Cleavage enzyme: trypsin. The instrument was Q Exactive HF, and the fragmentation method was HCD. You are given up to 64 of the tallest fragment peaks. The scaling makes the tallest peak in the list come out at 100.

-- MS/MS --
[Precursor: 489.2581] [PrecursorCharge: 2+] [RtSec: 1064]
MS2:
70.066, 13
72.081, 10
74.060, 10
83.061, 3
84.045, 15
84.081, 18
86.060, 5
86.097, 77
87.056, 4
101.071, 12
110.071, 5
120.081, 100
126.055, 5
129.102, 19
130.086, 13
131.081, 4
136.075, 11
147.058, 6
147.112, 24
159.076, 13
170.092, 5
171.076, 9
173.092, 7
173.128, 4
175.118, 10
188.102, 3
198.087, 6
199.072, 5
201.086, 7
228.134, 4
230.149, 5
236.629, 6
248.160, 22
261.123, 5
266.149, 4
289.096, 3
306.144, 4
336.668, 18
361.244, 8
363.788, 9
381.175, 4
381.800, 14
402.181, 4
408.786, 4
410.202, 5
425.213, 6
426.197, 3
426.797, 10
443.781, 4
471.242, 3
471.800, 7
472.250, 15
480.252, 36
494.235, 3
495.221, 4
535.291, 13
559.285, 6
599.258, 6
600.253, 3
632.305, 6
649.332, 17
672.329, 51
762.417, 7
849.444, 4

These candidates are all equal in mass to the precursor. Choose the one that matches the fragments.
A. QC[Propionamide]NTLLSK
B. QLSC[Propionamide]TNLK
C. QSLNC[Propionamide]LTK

Candidate C, QSLNC[Propionamide]LTK. Matches (b and y ions) = 2 for A, 3 for B and 7 for C.

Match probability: 99%
Identified fragments: 74.060: T immonium, 84.045: Q-NH3 immonium, 84.081: K-NH3 immonium, 86.097: L/I immonium, 87.056: N immonium, 101.071: a1, 129.102: y1-H2O, 130.086: y1-NH3, 147.112: y1, 188.102: a2, 198.087: b2-H2O, 199.072: b2-NH3, 230.149: y2-H2O, 248.160: y2, 361.244: y3, 402.181: internal LNC[Propionamide], 425.213: b4-H2O, 426.197: b4-NH3, 480.252: prec-H2O^2, 535.291: y4, 599.258: b5-H2O, 632.305: y5-NH3, 649.332: y5, 762.417: y6, 849.444: y7